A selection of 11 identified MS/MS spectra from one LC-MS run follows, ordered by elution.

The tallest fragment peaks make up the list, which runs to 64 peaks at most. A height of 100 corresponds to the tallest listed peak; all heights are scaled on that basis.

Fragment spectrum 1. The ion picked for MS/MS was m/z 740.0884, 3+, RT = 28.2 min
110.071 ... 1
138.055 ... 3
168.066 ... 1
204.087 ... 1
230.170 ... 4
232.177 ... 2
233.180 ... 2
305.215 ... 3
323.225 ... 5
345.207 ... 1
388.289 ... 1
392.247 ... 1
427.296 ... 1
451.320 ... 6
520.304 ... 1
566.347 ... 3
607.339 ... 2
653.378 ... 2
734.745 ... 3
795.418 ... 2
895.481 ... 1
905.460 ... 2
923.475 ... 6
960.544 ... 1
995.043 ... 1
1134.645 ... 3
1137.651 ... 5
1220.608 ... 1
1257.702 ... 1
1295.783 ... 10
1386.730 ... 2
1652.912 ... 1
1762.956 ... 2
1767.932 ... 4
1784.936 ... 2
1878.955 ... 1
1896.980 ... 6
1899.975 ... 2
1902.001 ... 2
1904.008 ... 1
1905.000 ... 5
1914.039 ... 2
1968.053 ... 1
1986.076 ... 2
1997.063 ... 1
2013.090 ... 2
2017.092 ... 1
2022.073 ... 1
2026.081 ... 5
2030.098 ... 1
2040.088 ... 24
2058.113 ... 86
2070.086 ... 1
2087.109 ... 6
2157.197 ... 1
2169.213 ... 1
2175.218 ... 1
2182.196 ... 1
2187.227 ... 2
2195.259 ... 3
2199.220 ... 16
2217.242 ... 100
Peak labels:
1295.783  y6
923.475  b6
451.320  y1
1767.932  b11
305.215  whole tag
566.347  y2
795.418  b5
607.339  b3
905.460  b6-18
392.247  b1
1220.608  b9
1652.912  b10
520.304  b2
895.481  a6
Candidates, best first:
- (tmtpro)-SQSSTQPAEK(tmtpro)DK(tmtpro) [fairly high]
Intensity explained: 12%
Protein's organism: Rattus norvegicus
Measured neutral mass: 2217.243 Da
Order taken from the database: S4-T5, P7-E9

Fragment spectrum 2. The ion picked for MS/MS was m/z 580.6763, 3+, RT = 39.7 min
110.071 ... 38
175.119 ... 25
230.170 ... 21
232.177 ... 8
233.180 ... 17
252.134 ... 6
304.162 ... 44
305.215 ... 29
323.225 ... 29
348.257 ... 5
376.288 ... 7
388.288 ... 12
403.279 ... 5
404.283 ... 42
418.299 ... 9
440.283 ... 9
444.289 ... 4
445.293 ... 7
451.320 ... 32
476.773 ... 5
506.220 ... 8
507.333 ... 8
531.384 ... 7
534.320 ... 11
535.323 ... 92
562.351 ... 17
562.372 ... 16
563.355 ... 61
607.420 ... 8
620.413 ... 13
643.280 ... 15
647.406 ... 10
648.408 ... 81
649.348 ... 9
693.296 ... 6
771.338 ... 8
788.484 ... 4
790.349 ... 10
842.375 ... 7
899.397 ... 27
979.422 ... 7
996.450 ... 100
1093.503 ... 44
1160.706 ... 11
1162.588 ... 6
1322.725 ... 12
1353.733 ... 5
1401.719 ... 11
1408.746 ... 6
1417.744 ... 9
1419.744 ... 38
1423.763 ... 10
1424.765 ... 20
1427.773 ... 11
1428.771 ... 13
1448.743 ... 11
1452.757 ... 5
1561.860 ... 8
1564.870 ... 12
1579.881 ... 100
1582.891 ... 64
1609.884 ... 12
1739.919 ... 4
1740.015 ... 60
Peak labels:
1740.015  parent
305.215  whole tag
175.119  y1
1322.725  y8
418.299  b1
607.420  y2
531.384  b2
476.773  y5^2+
788.484  b4
Candidates, best first:
- (tmtpro)-ILQESEEK(tmtpro)R [fairly high]
Intensity explained: 12%
Protein's organism: Rattus norvegicus
Measured neutral mass: 1739.007 Da
Order taken from the database: Q3-E4, S5-E7

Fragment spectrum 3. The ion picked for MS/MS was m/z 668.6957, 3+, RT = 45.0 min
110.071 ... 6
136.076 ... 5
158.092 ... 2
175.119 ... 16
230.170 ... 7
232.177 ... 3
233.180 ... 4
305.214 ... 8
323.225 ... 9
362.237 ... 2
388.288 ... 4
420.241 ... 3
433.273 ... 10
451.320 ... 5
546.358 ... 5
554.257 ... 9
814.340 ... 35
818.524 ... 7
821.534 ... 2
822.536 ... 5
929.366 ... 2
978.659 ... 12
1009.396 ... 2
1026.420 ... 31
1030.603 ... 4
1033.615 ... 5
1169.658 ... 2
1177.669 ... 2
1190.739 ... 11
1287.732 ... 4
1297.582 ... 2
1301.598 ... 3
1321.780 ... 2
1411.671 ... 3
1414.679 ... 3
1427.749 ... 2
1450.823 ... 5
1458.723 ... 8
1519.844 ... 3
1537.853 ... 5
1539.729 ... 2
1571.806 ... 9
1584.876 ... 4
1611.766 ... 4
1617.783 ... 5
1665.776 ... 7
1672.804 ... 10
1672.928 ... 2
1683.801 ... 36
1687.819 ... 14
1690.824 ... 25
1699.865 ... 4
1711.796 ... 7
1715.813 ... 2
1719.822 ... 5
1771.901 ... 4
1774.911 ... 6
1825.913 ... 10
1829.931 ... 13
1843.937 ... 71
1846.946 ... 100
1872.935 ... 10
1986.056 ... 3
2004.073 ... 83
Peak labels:
2004.073  parent
814.340  y6
1026.420  y8
175.119  y1
978.659  b3
1190.739  b5
433.273  b1
554.257  y4
1571.806  y10
305.214  whole tag
1458.723  y9
546.358  b2
1450.823  b7
136.076  Imm-Y
1537.853  b8
1519.844  b8-18
929.366  y7
158.092  y1-17
1321.780  b6
1009.396  y8-17
Candidates, best first:
- (tmtpro)-QIK(tmtpro)PDMESYER [high]
Intensity explained: 38%
Protein's organism: Rattus norvegicus
Measured neutral mass: 2003.065 Da
Order taken from the database: Y9-E10

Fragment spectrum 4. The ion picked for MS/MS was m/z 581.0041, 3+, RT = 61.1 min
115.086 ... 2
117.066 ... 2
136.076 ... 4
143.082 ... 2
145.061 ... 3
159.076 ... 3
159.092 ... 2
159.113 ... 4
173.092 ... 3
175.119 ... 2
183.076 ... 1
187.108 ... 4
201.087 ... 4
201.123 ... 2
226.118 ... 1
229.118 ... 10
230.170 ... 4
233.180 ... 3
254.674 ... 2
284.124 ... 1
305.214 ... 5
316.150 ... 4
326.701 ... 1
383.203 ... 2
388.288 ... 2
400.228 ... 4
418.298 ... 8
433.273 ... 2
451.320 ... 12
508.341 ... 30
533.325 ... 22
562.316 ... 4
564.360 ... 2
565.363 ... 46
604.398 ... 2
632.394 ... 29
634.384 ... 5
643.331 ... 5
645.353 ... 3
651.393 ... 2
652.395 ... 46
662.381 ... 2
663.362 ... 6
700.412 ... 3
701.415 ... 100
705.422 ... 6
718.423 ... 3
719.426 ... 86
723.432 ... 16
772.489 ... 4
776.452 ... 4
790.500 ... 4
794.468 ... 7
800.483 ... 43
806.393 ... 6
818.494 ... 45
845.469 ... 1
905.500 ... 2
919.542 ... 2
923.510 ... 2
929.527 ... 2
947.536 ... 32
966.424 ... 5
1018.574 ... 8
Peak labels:
701.415  b4-18
719.426  b4
652.395  y4
565.363  y3
818.494  b5
800.483  b5-18
947.536  b6
508.341  y2
632.394  b3
533.325  b2
723.432  y5
451.320  y1
229.118  internal VE
418.298  b1
1018.574  b7
794.468  y6
705.422  y5-18
305.214  whole tag
634.384  y4-18
316.150  internal SVE
790.500  a5
776.452  y6-18
159.113  internal VS-28
187.108  internal VS
201.087  internal EA
145.061  internal SG
159.076  internal AS
173.092  internal EA-28
254.674  y2^2+
115.086  internal AA-28
923.510  y7
919.542  a6
929.527  b6-18
143.082  internal AA
117.066  internal SG-28
604.398  a3
905.500  y7-18
201.123  internal VE-28
183.076  internal EA-18
326.701  y4^2+
Candidates, best first:
- (tmtpro)-IDVSVEAASGGK(tmtpro) [high]
Intensity explained: 89%
Protein's organism: Rattus norvegicus
Measured neutral mass: 1739.990 Da
Order taken from the database: none
Probably mixed in: (tmtpro)-GAETLC(cam)YGWPQR/3 at m/z 581.29, with y1 175.119, y3 400.228, b2 433.273, b3 562.316, y5 643.331, b4 663.362, y6 806.393, y7 966.424

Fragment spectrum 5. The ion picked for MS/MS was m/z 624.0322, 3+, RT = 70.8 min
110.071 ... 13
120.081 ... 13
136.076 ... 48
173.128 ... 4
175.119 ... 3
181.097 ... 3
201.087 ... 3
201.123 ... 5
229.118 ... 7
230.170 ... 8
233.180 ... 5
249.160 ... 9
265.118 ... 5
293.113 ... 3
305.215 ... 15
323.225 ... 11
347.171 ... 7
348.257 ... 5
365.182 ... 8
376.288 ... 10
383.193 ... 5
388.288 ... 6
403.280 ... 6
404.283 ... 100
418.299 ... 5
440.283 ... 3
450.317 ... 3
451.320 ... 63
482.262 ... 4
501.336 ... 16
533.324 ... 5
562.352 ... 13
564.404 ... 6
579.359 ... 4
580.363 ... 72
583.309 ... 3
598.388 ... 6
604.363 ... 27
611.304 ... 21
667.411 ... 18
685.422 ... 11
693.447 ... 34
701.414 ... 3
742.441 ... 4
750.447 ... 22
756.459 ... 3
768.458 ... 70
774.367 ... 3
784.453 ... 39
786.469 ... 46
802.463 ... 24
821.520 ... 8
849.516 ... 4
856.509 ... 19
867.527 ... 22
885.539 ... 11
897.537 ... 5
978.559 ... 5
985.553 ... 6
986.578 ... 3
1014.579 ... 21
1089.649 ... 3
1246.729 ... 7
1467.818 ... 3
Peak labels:
404.283  b1
580.363  y2
768.458  b5-18
451.320  y1
136.076  Imm-Y
786.469  b5
693.447  y3
867.527  b6-18
1014.579  b7
611.304  internal PPSTVE
856.509  y4
667.411  b4-18
501.336  b2
305.215  whole tag
562.352  y2-18
685.422  b4
885.539  b6
376.288  a1
229.118  internal VE
985.553  y5
598.388  b3
265.118  internal EY-28
383.193  internal PPST
201.123  internal TV
173.128  internal TV-28
482.262  internal PPSTV
986.578  a7
293.113  internal EY
Candidates, best first:
- (tmtpro)-VPPSTVEYLEK(tmtpro) [high]
Intensity explained: 69%
Measured neutral mass: 1869.075 Da
Order taken from the database: none

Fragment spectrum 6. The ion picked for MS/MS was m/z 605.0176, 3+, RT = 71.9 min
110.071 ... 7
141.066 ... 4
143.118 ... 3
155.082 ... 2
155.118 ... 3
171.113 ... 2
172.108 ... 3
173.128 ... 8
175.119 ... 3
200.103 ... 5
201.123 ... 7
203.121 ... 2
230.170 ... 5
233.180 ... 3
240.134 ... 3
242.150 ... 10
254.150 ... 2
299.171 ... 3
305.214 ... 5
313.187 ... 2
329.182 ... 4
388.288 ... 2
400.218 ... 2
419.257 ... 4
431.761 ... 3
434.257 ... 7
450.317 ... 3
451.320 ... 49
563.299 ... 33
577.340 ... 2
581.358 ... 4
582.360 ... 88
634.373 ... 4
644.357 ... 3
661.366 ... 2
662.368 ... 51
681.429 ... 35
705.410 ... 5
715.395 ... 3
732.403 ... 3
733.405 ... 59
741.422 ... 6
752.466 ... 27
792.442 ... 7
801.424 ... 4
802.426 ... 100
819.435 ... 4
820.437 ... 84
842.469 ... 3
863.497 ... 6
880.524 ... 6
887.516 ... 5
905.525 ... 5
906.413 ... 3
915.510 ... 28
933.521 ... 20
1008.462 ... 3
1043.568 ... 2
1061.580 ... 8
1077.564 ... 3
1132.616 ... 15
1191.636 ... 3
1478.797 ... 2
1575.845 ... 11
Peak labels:
802.426  b5-18
582.360  y2
820.437  b5
733.405  b4
662.368  b3
451.320  y1
681.429  y3
563.299  b2
915.510  b6-18
752.466  y4
933.521  b6
1132.616  b8
242.150  internal LQ
173.128  internal SL-28
1061.580  b7
434.257  b1
201.123  internal SL
792.442  a5
880.524  y5
863.497  y5-17
200.103  internal QA
705.410  a4
905.525  a6
305.214  whole tag
634.373  a3
329.182  internal SLQ
172.108  internal QA-28
143.118  internal VA-28
644.357  b3-18
715.395  b4-18
299.171  internal QAV
1043.568  b7-18
400.218  internal ASLQ
313.187  internal LQA
171.113  internal VA
Candidates, best first:
- (tmtpro)-EEVASLQAVMK(tmtpro) [high]
Intensity explained: 87%
Protein's organism: Rattus norvegicus
Measured neutral mass: 1812.031 Da
Order taken from the database: none

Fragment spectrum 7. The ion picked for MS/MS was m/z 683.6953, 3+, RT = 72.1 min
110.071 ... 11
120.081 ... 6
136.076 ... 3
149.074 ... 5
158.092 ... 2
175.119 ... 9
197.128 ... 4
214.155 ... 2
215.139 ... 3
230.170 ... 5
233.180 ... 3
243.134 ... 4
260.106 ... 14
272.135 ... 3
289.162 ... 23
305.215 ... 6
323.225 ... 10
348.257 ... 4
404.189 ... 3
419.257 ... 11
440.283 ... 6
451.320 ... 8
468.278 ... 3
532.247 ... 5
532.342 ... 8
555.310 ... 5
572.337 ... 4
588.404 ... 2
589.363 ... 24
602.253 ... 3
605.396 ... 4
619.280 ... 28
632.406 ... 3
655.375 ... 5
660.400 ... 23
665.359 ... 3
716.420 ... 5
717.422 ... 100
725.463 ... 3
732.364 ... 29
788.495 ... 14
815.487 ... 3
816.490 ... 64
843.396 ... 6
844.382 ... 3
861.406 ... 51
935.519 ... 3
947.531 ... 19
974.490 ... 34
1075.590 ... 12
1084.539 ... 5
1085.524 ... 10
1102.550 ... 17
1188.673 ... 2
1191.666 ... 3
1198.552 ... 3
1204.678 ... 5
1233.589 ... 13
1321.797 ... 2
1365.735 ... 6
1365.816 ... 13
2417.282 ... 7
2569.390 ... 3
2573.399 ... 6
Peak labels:
717.422  b5
816.490  b6
861.406  y7
974.490  y8
732.364  y6
619.280  y5
589.363  b3
289.162  y2
660.400  b4
947.531  b7
1102.550  y9
788.495  a6
260.106  internal MQ
1233.589  y10
1075.590  b8
419.257  b1
1085.524  y9-17
175.119  y1
532.342  b2
305.215  whole tag
843.396  y7-18
532.247  y4
1084.539  y9-18
243.134  internal IE
572.337  b3-17
272.135  y2-17
602.253  y5-17
404.189  y3
215.139  internal IE-28
844.382  y7-17
632.406  a4
1188.673  b9
158.092  y1-17
Candidates, best first:
- (tmtpro)-NIGAGVMQIEISQDNR [high]
Intensity explained: 79%
Protein's organism: Rattus norvegicus
Measured neutral mass: 2048.064 Da
Order taken from the database: none

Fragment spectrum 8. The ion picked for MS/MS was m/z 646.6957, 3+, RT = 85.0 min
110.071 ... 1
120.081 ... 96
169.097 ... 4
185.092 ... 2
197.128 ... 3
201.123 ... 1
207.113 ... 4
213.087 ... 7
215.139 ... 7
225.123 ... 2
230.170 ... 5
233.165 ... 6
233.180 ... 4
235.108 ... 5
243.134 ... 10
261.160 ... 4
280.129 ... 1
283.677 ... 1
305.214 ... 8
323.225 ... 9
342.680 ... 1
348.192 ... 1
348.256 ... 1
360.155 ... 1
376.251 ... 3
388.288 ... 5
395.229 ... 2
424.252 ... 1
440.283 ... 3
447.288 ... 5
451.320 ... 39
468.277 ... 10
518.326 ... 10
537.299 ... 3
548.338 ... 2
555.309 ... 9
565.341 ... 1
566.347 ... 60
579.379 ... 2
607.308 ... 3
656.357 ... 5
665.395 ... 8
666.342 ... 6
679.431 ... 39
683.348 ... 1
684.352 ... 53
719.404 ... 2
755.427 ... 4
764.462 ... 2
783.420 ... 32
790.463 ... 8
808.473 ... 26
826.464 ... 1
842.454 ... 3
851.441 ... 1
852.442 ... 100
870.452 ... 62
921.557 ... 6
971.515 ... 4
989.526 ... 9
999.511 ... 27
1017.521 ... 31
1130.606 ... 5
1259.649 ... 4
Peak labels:
852.442  b5-18
120.081  Imm-F
870.452  b5
566.347  y2
684.352  b3
451.320  y1
679.431  y3
783.420  b4
1017.521  b6
999.511  b6-18
808.473  y4
468.277  b1
243.134  internal LE
555.309  b2
989.526  a6
790.463  y4-18
305.214  whole tag
215.139  internal LE-28
921.557  y5
666.342  b3-18
233.165  internal FL-28
1130.606  b7
235.108  internal SF
656.357  a3
1259.649  b8
207.113  internal SF-28
755.427  a4
261.160  internal FL
537.299  b2-18
842.454  a5
440.283  a1
225.123  internal LE-18
548.338  y2-18
348.192  internal SFL
283.677  y2^2+
Candidates, best first:
- (tmtpro)-YSEVSFLELDK(tmtpro) [high]
Intensity explained: 88%
Measured neutral mass: 1937.065 Da
Order taken from the database: none

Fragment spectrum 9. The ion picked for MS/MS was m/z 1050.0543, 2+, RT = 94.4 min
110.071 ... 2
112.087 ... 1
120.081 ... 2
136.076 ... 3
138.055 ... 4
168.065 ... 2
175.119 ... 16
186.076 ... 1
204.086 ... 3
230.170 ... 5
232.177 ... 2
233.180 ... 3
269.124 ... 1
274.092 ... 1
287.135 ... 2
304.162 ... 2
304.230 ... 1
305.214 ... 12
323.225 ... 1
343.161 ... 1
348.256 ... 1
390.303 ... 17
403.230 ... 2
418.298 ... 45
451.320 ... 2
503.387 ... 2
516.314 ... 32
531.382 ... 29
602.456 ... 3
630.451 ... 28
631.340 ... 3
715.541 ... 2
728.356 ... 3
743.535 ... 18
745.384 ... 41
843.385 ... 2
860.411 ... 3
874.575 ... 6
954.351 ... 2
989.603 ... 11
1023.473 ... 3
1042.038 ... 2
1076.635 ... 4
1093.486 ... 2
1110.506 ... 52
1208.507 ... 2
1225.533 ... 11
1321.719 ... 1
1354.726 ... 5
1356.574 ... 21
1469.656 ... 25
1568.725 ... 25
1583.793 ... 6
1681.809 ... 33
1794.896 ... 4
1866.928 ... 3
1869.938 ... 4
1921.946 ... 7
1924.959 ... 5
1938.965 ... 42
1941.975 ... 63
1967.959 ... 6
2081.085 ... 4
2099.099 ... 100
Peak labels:
2099.099  parent
1110.506  y9
418.298  b1
745.384  y6
1681.809  y14
516.314  y4
531.382  b2
630.451  b3
1568.725  y13
1469.656  y12
1356.574  y11
743.535  b4
390.303  a1
175.119  y1
305.214  whole tag
989.603  b6
1225.533  y10
1583.793  b11
874.575  b5
1354.726  b9
1076.635  b7
728.356  y6-17
860.411  y7
1023.473  y8
136.076  Imm-Y
631.340  y5
602.456  a3
304.162  y2
503.387  a2
403.230  y3
715.541  a4
1208.507  y10-17
287.135  y2-17
1093.486  y9-17
843.385  y7-17
112.087  Imm-R-17
343.161  internal NDL
Candidates, best first:
- (tmtpro)-IIVIMDSYDNDLVER [high]
Intensity explained: 77%
Protein's organism: Rattus norvegicus
Measured neutral mass: 2098.094 Da
Order taken from the database: none

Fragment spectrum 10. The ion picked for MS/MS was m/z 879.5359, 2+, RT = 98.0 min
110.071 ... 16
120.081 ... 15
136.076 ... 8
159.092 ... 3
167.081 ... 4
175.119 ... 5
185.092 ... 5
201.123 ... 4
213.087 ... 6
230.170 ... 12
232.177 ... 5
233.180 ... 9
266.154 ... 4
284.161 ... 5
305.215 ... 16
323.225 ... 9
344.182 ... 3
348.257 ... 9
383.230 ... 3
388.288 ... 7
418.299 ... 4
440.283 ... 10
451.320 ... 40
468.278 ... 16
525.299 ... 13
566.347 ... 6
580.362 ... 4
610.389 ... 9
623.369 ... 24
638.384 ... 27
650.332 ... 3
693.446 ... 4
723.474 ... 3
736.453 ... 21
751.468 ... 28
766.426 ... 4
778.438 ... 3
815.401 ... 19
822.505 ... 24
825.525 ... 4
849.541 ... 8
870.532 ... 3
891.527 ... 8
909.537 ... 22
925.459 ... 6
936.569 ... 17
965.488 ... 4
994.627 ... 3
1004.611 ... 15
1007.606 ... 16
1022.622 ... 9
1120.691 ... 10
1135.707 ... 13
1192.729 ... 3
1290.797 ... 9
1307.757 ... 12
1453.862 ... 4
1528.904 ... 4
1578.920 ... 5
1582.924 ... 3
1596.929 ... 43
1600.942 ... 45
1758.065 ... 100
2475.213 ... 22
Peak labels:
1758.065  parent
451.320  y1
751.468  b4
638.384  b3
822.505  b5
623.369  y3
909.537  b6
736.453  y4
936.569  y6
305.215  whole tag
1007.606  y7
468.278  b1
1004.611  b7-18
1135.707  b8
525.299  b2
1307.757  b10
440.283  a1
1120.691  y8
1022.622  b7
610.389  a3
1290.797  y10
891.527  b6-18
849.541  y5
136.076  Imm-Y
566.347  y2
201.123  internal SI
723.474  a4
994.627  a7
1192.729  b9
870.532  parent-18^2+
Candidates, best first:
- (tmtpro)-YGLLASILGDK(tmtpro) [high]
Intensity explained: 62%
Measured neutral mass: 1757.057 Da
Order taken from the database: none

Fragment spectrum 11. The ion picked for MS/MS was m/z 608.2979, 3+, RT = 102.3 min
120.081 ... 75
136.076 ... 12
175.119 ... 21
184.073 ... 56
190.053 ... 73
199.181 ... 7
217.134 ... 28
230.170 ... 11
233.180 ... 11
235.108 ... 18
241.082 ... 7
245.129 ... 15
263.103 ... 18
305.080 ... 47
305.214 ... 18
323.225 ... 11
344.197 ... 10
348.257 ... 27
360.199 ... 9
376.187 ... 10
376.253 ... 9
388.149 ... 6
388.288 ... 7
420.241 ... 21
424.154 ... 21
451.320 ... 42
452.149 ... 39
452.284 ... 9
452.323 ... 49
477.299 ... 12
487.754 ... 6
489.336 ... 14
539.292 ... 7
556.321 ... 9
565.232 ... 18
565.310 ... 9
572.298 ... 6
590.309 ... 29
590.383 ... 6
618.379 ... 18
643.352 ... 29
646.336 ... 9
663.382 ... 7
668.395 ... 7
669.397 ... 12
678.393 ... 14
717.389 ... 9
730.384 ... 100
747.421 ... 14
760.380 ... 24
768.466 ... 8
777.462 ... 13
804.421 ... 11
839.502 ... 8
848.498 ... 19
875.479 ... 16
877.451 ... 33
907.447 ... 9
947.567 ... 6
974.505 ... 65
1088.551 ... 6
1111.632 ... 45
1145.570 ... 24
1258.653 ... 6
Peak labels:
730.384  y7
120.081  Imm-F
190.053  b1
974.505  y9
305.080  b2
452.149  b3
877.451  y8
643.352  y6
217.134  internal PF-28
1145.570  y11
175.119  y1
424.154  a3
235.108  internal FS
263.103  internal DF
565.232  b4
245.129  internal PF
376.187  internal DFL
360.199  y3
556.321  y5
241.082  b2-64
539.292  y5-17
487.754  y9^2+
1088.551  y10
388.149  b3-64
1258.653  y12
Candidates, best first:
- (ac)-M(ox)DFLLGNPFSSPVGQR [high]
Intensity explained: 53%
Protein's organism: Rattus norvegicus
Measured neutral mass: 1821.872 Da
Order taken from the database: P12-V13, G14-Q15

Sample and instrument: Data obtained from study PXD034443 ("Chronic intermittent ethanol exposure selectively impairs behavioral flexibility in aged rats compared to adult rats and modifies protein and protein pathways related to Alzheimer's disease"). Species of origin: Rattus norvegicus. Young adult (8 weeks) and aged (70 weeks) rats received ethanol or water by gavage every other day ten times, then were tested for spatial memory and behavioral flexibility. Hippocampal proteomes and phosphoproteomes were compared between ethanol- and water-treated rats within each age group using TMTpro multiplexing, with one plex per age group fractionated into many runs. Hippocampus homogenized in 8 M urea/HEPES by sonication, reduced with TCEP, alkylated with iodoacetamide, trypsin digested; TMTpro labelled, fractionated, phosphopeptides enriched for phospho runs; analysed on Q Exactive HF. Experimental condition: material: hippocampus; time: aged (70 weeks old at start); tmt mix: ethanol gavage and water gavage rats; fraction: 2. Cleaved with trypsin. The instrument in this experiment was Q Exactive HF.